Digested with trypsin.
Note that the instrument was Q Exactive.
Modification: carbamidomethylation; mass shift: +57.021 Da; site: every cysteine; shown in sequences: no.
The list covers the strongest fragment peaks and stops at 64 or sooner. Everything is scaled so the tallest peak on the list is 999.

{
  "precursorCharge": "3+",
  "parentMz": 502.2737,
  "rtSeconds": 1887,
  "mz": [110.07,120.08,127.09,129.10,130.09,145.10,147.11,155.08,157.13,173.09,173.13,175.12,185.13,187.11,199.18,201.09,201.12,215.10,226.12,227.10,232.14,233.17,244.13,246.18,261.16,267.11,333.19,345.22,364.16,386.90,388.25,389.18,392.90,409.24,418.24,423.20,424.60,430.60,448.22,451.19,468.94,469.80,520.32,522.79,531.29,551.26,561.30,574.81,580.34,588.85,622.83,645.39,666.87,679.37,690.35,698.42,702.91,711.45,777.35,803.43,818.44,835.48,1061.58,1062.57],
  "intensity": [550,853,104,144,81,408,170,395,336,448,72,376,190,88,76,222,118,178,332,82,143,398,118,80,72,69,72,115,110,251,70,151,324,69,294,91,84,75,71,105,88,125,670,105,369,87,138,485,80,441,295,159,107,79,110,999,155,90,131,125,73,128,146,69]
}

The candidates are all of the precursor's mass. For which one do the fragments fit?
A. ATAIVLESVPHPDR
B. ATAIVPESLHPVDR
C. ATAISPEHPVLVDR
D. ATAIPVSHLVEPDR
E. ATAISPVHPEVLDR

Candidate C: ATAISPEHPVLVDR. Matching the b and y ions to the spectrum gives 6 for A, 5 for B, 10 for C, 5 for D and 7 for E.

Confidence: secure
Peak labels: 110.07 imm H, 145.10 a2, 155.08 b2-H2O, 157.13 int AI-CO, 173.09 b2, 173.13 int IS-CO, 175.12 y1, 185.13 int AI, 187.11 int VD-CO, 201.12 int IS, 215.10 int VD, 226.12 b3-H2O, 227.10 int PE, 244.13 b3, 267.11 int EH, 364.16 int PEH, 409.24 y7-H2O^2, 418.24 y7^2, 451.19 int SPEH, 531.29 y9^2, 574.81 y10^2, 622.83 y11-NH3^2, 666.87 y12^2, 698.42 y6, 835.48 y7, 1061.58 y9